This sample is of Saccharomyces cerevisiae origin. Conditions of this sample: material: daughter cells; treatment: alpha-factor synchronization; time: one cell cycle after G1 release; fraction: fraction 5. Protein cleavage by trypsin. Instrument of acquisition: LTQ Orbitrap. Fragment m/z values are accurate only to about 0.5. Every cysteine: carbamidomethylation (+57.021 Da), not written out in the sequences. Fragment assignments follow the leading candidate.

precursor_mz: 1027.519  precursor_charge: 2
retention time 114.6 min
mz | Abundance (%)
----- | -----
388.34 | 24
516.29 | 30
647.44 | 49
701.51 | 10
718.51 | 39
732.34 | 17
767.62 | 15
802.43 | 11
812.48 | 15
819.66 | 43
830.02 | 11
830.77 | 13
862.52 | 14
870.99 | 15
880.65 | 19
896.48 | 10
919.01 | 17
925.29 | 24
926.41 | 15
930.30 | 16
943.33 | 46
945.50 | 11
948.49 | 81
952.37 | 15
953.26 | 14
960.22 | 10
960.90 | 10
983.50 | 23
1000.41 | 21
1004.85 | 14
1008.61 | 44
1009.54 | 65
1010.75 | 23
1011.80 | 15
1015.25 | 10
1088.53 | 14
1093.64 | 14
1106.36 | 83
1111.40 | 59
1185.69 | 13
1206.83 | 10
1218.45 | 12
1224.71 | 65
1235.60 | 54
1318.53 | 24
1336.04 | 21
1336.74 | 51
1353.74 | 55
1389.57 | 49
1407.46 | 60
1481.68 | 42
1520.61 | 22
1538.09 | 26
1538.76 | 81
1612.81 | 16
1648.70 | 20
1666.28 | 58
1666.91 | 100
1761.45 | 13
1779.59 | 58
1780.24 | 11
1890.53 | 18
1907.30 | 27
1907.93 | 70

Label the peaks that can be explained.
y3 388.34; y4 516.29; y5 647.44; y6 718.51; y7 819.66; y8 948.49; y9 1111.40; y10 1224.71; y11 1353.74; y12 1481.68; y13 1612.81; y14²⁺ 870.99; b6 701.51; b8 943.33; b9 1106.36; b10 1235.60; b11 1336.74; b12 1407.46; b13 1538.76; b14 1666.91; b16 1907.93; y9-H2O 1093.64; b7-H2O 812.48; b9-H2O 1088.53; b10-NH3 1218.45; b11-H2O 1318.53; b13-H2O 1520.61; b14-H2O 1648.70; a7 or y7-NH3 802.43

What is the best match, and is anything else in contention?
1. SLLQMQELYETAMQLQK [99%]